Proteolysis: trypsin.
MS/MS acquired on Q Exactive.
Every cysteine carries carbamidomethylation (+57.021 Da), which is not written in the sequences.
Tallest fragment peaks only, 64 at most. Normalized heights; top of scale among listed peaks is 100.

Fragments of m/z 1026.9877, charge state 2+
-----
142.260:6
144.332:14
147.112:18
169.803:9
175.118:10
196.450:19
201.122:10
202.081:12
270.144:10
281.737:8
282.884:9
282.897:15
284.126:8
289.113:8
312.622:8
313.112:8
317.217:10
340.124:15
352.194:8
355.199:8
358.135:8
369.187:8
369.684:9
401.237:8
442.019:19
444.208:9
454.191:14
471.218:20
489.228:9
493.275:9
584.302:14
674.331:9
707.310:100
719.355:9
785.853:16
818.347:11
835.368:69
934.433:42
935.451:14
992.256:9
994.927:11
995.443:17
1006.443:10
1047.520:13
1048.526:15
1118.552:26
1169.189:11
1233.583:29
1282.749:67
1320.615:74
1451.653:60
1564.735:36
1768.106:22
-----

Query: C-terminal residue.
It is arginine (R).

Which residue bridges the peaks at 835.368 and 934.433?
The gap comes to 99.065. The residue that fits is valine (V), residue mass 99.068.

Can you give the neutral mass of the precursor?
Taking the proton mass 1.00728 off the m/z and then multiplying by 2 gives 2051.961 Da.

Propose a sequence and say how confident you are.
* SNSSLLMSDALVQPSSTCR | very strong

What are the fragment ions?
707.310 y6, 1320.615 y12, 835.368 y7, 1451.653 y13, 934.433 y8, 1564.735 y14, 1233.583 y11, 1118.552 y10, 471.218 b5-H2O, 1048.526 y9 M+1, 584.302 b6-H2O, 1047.520 y9, 202.081 b2, 818.347 y7-NH3, 1006.443 b10, 201.122 SL internal, 175.118 y1, 489.228 b5, 289.113 b3, 401.237 SSLL internal, 358.135 b4-H2O

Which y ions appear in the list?
y1, y6, y7, y8, y9, y10, y11, y12, y13 and y14.

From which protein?
RBR-type E3 ubiquitin transferase (ARIH2, A0A671YYI2), residues 115 to 133.